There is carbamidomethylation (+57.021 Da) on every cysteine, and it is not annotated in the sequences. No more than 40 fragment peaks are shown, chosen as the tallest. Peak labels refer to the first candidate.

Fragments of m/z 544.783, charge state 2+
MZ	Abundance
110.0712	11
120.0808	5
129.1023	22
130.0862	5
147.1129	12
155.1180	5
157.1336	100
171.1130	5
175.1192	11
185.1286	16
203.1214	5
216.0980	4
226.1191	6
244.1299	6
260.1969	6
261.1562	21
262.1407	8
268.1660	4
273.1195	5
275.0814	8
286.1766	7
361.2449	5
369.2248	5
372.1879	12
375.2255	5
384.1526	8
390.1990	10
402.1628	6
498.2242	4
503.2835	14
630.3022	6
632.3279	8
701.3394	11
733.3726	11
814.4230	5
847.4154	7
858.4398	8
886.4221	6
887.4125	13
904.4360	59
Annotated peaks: {"y1 +K": 147.1129, "y2 +N": 261.1562, "y3 +E": 390.1990, "y4 +L": 503.2835, "y5 +E": 632.3279, "y6 +T": 733.3726, "y7 +N": 847.4154, "y8 +G": 904.4360, "b2 +AI": 185.1286, "y1-18": 129.1023, "y1-17": 130.0862, "y2-17": 244.1299, "y3-18": 372.1879, "y8-18": 886.4221, "y8-17": 887.4125, "a2": 157.1336, "int. IG": 171.1130, "int. NT": 216.0980, "int. GNT": 273.1195, "int. GNTE": 402.1628}
Candidate sequences:
- AIGNTELENK (99%)
Modified residues: none | Theoretical neutral mass: 1087.5510 Da | Explained intensity: 72% | Backbone bonds with an ion: 8 of 9 | Species: Homo sapiens

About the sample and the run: Organism(s): Homo sapiens. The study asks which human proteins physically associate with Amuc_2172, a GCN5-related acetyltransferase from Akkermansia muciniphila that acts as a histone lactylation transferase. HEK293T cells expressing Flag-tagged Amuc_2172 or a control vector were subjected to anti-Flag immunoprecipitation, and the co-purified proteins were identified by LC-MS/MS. Experimental condition: strain: HEK293T; material: cells; genotype: overexpression of Flag-tagged Amuc_2172; treatment: bait: Flag-Amuc_2172; extract: anti-Flag immunoprecipitation. The peptides result from digestion with trypsin. The mass spectrometer used was Orbitrap Fusion Lumos, with HCD as the fragmentation method.